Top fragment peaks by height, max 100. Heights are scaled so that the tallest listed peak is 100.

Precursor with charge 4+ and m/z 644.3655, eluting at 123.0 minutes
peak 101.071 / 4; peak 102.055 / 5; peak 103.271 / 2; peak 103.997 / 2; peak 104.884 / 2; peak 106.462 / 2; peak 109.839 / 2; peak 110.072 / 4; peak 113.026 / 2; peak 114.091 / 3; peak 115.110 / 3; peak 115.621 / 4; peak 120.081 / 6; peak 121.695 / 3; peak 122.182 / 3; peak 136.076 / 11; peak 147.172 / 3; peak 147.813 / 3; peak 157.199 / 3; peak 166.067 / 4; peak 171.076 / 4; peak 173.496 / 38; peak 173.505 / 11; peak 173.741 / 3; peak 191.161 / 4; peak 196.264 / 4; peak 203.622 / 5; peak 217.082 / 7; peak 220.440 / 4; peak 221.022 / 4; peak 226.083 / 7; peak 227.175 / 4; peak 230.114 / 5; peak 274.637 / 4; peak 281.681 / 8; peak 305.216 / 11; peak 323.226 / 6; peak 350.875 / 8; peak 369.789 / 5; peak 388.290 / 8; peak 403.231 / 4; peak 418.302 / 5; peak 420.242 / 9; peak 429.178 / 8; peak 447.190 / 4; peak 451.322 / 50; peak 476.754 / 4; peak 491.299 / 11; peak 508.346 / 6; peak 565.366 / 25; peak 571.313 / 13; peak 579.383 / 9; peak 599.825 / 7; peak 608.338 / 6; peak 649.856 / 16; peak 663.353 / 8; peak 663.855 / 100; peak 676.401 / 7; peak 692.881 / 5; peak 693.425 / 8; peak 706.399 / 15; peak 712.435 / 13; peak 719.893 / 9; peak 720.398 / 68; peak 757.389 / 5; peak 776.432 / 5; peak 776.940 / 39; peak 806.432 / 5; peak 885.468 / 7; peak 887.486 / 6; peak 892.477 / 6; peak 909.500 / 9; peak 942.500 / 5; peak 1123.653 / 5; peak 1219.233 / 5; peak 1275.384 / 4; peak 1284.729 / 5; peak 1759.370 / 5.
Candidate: (tmtpro)-DK(tmtpro)EC(cam)GQLLISENQK(tmtpro)
Reliability: 99%
Mods: a TMTpro tag on the N-terminus, a TMTpro tag on K2, carbamidomethylation on C4 and a TMTpro tag on K14
Elemental formula: C92[13C]21H191N23[15N]6O35S
Calculated monoisotopic mass: 2573.4305 Da
Backbone bonds with an ion: 11 of 13
Protein match: PHD finger protein 6 (Phf6, Q9D4J7)
Taxon: Mus musculus
Order taken from the database: K2-E3, S10-E11
Explained peaks: immonium Q = 101.071 | immonium E = 102.055 | SE internal = 217.082 | LL internal = 227.175 | y2-NH3++ = 281.681 | whole tag = 305.216 | b1 = 420.242 | y1 = 451.322 | b3++ = 491.299 | b4++ = 571.313 | y2 = 579.383 | b5++ = 599.825 | b6++ = 663.855 | y3-NH3 = 676.401 | y3 = 693.425 | b7++ = 720.398 | b8++ = 776.940 | y5-NH3 = 892.477 | y5 = 909.500

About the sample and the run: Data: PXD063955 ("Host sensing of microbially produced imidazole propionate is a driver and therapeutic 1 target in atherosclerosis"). The sample under study is from Mus musculus. The digest was prepared with trypsin. Instrument: Orbitrap Fusion, HCD.